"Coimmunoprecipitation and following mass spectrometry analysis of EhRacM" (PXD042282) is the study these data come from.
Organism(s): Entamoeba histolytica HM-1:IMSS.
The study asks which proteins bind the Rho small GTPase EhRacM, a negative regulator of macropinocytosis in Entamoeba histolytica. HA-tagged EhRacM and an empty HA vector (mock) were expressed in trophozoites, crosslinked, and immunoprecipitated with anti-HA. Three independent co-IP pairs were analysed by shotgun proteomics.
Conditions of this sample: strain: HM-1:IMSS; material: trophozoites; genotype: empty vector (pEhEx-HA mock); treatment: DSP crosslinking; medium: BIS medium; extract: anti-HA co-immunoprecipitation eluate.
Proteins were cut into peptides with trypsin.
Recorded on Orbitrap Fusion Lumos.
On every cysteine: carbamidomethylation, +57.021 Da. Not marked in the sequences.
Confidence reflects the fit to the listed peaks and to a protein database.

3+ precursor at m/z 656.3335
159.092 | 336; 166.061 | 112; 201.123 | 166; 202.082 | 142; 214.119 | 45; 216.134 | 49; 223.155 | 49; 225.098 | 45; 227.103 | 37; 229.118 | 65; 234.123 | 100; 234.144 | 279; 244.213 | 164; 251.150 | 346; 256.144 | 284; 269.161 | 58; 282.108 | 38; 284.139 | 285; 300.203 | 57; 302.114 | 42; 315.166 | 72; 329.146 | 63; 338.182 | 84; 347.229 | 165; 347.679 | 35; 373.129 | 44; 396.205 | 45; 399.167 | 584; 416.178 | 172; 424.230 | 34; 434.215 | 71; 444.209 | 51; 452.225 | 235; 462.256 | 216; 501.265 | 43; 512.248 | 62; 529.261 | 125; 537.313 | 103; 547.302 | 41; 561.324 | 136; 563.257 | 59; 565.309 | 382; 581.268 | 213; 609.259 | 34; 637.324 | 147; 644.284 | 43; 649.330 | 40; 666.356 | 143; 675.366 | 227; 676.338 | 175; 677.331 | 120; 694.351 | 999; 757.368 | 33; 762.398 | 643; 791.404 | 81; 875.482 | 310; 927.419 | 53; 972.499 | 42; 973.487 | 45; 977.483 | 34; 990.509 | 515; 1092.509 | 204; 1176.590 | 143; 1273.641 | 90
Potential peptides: {"IHSNLEPWDLSNVDISK": "high"}
Mods: none | Theoretical neutral mass: 1965.9796 Da | Precursor mass error: -0.5 ppm | Share of listed intensity explained: 88% | Backbone bonds with an ion: 14 of 16 | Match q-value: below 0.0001 | From protein: Phosphoglucomutase/phosphomannomutase family protein (EHI_185280, C4M3Z6) | Protein's organism: Entamoeba histolytica
Annotation: 234.144 is y2, 347.229 is y3, 462.256 is y4, 561.324 is y5, 675.366 is y6, 762.398 is y7, 875.482 is y8, 990.509 is y9, 1176.590 is y10, 1273.641 is y11, 637.324 is y11^2, 251.150 is b2, 338.182 is b3, 452.225 is b4, 565.309 is b5, 694.351 is b6, 347.679 is b6^2, 791.404 is b7, 396.205 is b7^2, 977.483 is b8, 1092.509 is b9, 216.134 is y2-H2O, 972.499 is y9-H2O, 973.487 is y9-NH3, 434.215 is b4-H2O, 547.302 is b5-H2O, 676.338 is b6-H2O, 677.331 is b6-NH3, 223.155 is a2, 424.230 is a4, 537.313 is a5, 666.356 is a6, 201.123 is internal LS, 202.082 is internal SN, 214.119 is internal NV, 225.098 is internal HS, 227.103 is internal EP, 229.118 is internal DL, 256.144 is internal PW-CO, 284.139 is internal PW, 302.114 is internal WD, 315.166 is internal SNL, 329.146 is internal NVD, 399.167 is internal PWD, 416.178 is internal SNVD, 444.209 is internal SNLE, 512.248 is internal PWDL, 159.092 is Imm-W